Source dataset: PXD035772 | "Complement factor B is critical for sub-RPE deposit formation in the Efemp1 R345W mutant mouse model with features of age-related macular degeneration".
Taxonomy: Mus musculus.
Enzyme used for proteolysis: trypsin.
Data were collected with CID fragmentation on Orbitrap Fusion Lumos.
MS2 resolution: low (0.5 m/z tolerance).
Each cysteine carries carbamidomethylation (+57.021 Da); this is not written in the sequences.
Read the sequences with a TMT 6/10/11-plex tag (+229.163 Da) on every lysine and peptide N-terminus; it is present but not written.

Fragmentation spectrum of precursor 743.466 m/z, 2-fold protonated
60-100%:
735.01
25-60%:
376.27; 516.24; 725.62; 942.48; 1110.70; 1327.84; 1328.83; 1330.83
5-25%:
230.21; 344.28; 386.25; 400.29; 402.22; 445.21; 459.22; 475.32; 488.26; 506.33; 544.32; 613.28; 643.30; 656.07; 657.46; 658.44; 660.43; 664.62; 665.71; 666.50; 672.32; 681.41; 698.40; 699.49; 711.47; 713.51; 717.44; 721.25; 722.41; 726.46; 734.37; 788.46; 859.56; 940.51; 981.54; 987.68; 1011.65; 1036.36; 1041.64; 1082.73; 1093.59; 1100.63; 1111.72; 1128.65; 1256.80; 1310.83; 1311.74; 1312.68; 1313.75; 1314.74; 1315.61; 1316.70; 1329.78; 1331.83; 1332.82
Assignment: RLQAAGNAVK [0.99]
Formula: C59[13C]8H118N18[15N]2O17
Bonds covered: 9 of 9
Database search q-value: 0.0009
Order not shown by the fragments: none
Ions assigned: 376.27 [y1], 386.25 [b1], 475.32 [y2], 506.33 [b8++], 643.30 [y4-NH3], 660.43 [y4], 681.41 [b4-NH3], 698.40 [b4], 717.44 [y5], 734.37 [precursor-H2O++], 788.46 [y6], 859.56 [y7], 940.51 [b7], 987.68 [y8], 1011.65 [b8], 1093.59 [b9-NH3], 1100.63 [y9], 1110.70 [b9], 1111.72 [b9 iso1]